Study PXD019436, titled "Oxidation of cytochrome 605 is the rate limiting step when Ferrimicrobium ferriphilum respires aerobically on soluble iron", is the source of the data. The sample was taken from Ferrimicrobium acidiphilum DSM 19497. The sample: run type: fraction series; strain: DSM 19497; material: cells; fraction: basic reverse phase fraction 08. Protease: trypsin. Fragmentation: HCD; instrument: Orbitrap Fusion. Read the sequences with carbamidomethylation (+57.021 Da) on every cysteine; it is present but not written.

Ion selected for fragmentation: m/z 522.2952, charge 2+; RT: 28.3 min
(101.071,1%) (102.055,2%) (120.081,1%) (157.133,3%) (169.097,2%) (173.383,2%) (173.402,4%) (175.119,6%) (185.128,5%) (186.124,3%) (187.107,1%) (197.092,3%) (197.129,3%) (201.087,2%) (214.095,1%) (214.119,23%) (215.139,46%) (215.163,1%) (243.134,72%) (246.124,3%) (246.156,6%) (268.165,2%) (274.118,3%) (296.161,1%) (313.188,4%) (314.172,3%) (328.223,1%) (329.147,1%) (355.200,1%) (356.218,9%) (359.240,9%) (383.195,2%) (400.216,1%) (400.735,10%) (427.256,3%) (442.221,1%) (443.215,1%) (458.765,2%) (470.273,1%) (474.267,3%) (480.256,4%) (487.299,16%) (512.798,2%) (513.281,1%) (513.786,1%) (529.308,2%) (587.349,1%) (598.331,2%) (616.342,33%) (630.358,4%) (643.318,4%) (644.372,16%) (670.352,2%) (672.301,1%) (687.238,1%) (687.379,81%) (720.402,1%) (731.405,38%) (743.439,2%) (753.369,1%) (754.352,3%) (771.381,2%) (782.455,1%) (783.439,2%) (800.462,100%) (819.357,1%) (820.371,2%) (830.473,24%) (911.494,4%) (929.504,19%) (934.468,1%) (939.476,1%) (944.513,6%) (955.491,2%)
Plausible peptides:
- VNVSGLDAIR	98%
Modified residues: none | Bond coverage: 8 of 9 | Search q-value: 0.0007 | Taxon: Ferrimicrobium acidiphilum | Neutral mass: 1042.576 Da
Peaks accounted for:
  175.119 y1
  186.124 a2
  197.092 b2-NH3
  214.119 b2
  296.161 b3-NH3
  313.188 b3
  359.240 y3
  383.195 b4-NH3
  400.216 b4
  474.267 y4
  513.786 precursor-NH3²⁺
  587.349 y5
  644.372 y6
  731.405 y7
  830.473 y8
  944.513 y9
Further peaks fit a co-eluting peptide: LEIAEQLAR, 2+, precursor 521.80. Ions: b2 243.134, y2 246.156, b3 356.218, b4 427.256, y4 487.299, y5 616.342, y6 687.379, y7 800.462, y8 929.504